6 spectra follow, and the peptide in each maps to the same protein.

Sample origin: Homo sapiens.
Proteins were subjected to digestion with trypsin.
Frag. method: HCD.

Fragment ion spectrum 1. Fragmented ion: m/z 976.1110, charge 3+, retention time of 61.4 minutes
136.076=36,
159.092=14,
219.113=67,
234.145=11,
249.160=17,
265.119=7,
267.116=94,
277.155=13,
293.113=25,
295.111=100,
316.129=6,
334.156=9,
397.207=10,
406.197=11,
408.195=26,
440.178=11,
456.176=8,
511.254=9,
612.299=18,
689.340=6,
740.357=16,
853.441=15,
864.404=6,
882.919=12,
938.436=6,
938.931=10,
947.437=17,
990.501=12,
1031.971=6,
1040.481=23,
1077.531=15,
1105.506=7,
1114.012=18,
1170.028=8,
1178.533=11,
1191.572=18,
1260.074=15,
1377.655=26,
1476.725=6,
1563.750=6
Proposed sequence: YMIYEFWENSSVWNSHLQTNYSK [high, 99%]
Peak labels:
m/z 295.111: b2+
m/z 267.116: a2+
m/z 136.076: immonium Y
m/z 1377.655: y11+
m/z 408.195: b3+
m/z 293.113: int(YE)
m/z 1040.481: y17++
m/z 612.299: y5+
m/z 1191.572: y10+
m/z 1114.012: y18++
m/z 947.437: y16++
m/z 249.160: int(IY-CO)
m/z 740.357: y6+
m/z 1077.531: y9+
m/z 853.441: y7+
m/z 1260.074: y20++
m/z 159.092: immonium W
m/z 277.155: int(IY)
m/z 882.919: y15++
m/z 990.501: y8+
m/z 234.145: y2+
m/z 1178.533: y19++
m/z 406.197: int(IYE)
m/z 440.178: int(YEF)
m/z 938.931: y16-NH3++
m/z 397.207: y3+
m/z 334.156: int(FW)
m/z 511.254: y4+
m/z 1170.028: y19-NH3++
m/z 265.119: int(YE-CO)
m/z 1105.506: y18-NH3++
m/z 1031.971: y17-NH3++
m/z 938.436: y16-H2O++
m/z 1563.750: y13+
m/z 316.129: int(WE)
m/z 1476.725: y12+

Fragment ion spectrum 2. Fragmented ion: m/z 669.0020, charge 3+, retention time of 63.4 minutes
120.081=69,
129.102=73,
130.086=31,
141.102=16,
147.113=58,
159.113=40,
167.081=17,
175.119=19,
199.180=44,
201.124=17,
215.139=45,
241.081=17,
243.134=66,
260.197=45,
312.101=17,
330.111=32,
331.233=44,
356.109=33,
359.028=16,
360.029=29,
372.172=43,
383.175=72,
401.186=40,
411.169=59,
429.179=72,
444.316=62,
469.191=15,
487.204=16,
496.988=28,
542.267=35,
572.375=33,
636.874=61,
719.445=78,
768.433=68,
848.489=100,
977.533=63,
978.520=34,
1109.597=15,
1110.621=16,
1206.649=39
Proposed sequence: [-17.0265]-QMSVIEEDLEEFQLALK [high, 99%]
Peak labels:
m/z 848.489: y7+
m/z 719.445: y6+
m/z 129.102: y1-H2O+
m/z 429.179: b4+
m/z 120.081: immonium F
m/z 243.134: int(IE)
m/z 977.533: y8+
m/z 444.316: y4+
m/z 411.169: b4-H2O+
m/z 147.113: y1+
m/z 215.139: int(IE-CO)
m/z 260.197: y2+
m/z 331.233: y3+
m/z 401.186: a4+
m/z 542.267: b5+
m/z 572.375: y5+
m/z 330.111: b3+
m/z 130.086: y1-NH3+
m/z 312.101: b3-H2O+
m/z 487.204: int(IEED)

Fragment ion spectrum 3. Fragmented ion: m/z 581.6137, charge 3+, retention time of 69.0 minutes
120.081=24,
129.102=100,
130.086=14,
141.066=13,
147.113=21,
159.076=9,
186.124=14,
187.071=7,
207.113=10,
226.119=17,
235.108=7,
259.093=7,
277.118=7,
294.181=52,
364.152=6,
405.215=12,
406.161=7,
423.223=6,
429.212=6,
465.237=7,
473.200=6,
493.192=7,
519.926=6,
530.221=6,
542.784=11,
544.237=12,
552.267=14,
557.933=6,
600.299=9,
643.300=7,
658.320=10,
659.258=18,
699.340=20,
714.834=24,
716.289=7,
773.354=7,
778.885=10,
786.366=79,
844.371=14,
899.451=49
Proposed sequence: ADKNDDGKLSFEEFK [high, 99%]
Peak labels:
m/z 129.102: y1-H2O+
m/z 786.366: y6+
m/z 294.181: y2+
m/z 899.451: y7+
m/z 714.834: y12++
m/z 120.081: immonium F
m/z 147.113: y1+
m/z 699.340: y5+
m/z 659.258: b6+
m/z 186.124: int(GK)
m/z 130.086: y1-NH3+
m/z 552.267: y4+
m/z 844.371: b8+
m/z 544.237: b5+
m/z 405.215: y3-H2O+
m/z 542.784: y9++
m/z 778.885: y13++
m/z 207.113: int(SF-CO)
m/z 600.299: y10++
m/z 159.076: a2+
m/z 259.093: int(EE)
m/z 187.071: b2+
m/z 277.118: int(FE)
m/z 716.289: b7+
m/z 406.161: int(FEE)
m/z 493.192: int(SFEE)
m/z 235.108: int(SF)
m/z 473.200: int(DKND)
m/z 429.212: b4+
m/z 557.933: y14+++
m/z 423.223: y3+
m/z 364.152: int(SFE)

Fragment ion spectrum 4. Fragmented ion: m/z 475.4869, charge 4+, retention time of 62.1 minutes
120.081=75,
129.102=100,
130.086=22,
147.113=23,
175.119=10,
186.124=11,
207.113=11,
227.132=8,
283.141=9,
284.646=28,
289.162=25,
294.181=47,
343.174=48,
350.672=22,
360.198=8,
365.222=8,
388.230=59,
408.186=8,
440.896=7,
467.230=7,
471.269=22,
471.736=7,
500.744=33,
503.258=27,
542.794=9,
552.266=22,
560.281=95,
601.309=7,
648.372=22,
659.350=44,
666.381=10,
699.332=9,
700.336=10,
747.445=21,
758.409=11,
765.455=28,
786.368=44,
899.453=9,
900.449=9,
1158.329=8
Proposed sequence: RADKNDDGKLSFEEFK [high, 99%]
Peak labels:
m/z 129.102: y1-H2O+
m/z 120.081: immonium F
m/z 343.174: b3+
m/z 294.181: y2+
m/z 786.368: y6+
m/z 500.744: b9++
m/z 284.646: b5-NH3++
m/z 147.113: y1+
m/z 552.266: y4+
m/z 471.269: b4+
m/z 350.672: b6++
m/z 130.086: y1-NH3+
m/z 186.124: int(GK)
m/z 700.336: b6+
m/z 699.332: y5+
m/z 900.449: y7+ 13C
m/z 899.453: y7+
m/z 408.186: b7++
m/z 227.132: b4-H2O++

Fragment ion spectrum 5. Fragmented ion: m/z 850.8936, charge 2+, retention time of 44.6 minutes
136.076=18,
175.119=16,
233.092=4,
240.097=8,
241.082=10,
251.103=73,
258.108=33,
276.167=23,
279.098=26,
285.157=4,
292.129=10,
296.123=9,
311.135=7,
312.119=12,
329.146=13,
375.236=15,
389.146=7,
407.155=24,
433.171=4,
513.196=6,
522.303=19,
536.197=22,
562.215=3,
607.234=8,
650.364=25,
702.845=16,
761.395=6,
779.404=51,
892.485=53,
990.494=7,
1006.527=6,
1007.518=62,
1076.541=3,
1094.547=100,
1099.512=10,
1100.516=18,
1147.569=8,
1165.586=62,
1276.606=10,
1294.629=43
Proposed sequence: DYQEASN[+0.9840]LEQFVTR [high, 99%]
Peak labels:
m/z 1094.547: y9+
m/z 251.103: a2+
m/z 1007.518: y8+
m/z 1165.586: y10+
m/z 892.485: y7+
m/z 779.404: y6+
m/z 1294.629: y11+
m/z 258.108: int(QE)
m/z 279.098: b2+
m/z 650.364: y5+
m/z 407.155: b3+
m/z 276.167: y2+
m/z 536.197: b4+
m/z 522.303: y4+
m/z 136.076: immonium Y
m/z 702.845: y12-H2O++
m/z 175.119: y1+
m/z 375.236: y3+
m/z 329.146: int(QEA)
m/z 292.129: int(YQ)
m/z 1276.606: y11-H2O+
m/z 240.097: int(QE-H2O)
m/z 607.234: b5+
m/z 1147.569: y10-H2O+
m/z 990.494: y8-NH3+
m/z 389.146: b3-H2O+
m/z 311.135: int(QEA-H2O)
m/z 761.395: y6-H2O+
m/z 1076.541: y9-H2O+

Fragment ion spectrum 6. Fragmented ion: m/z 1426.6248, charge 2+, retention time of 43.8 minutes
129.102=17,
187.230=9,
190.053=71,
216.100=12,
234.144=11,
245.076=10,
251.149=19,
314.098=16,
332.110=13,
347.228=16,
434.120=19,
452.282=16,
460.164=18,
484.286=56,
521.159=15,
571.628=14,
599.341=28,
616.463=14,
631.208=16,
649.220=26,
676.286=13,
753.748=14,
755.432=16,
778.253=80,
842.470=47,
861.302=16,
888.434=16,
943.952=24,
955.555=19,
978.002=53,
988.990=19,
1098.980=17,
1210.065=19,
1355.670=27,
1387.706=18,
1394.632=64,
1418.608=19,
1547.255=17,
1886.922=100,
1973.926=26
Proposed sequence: [+42.0106]-M[+15.9949]EDSQETSPSSNNSSEELSSALHLSK [high, 99%]
Peak labels:
m/z 1886.922: y18+
m/z 778.253: b6+
m/z 190.053: b1+
m/z 484.286: y4+
m/z 842.470: y8+
m/z 649.220: b5+
m/z 1973.926: y19+
m/z 943.952: y18++
m/z 434.120: b3+
m/z 955.555: y9+
m/z 1210.065: y23++
m/z 251.149: int(LH)
m/z 460.164: int(EDSQ)
m/z 1387.706: y13+
m/z 129.102: y1-H2O+
m/z 347.228: y3+
m/z 755.432: y7+
m/z 314.098: int(EDS-H2O)
m/z 861.302: b7-H2O+
m/z 631.208: b5-H2O+
m/z 521.159: b4+
m/z 332.110: int(EDS)
m/z 234.144: y2+
m/z 245.076: int(ED)

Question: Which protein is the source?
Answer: N-terminal EF-hand calcium-binding protein 1 (NECAB1, Q8N987).

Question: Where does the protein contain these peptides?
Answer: MEDSQETSPSSNNSSEELSSALHLSK (1-26), RADKNDDGKLSFEEFK (37-52), ADKNDDGKLSFEEFK (38-52), DYQEASNLEQFVTR (120-133), QMSVIEEDLEEFQLALK (257-273), YMIYEFWENSSVWNSHLQTNYSK (299-321).

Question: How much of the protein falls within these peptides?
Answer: They cover 96 of 351 residues (27%).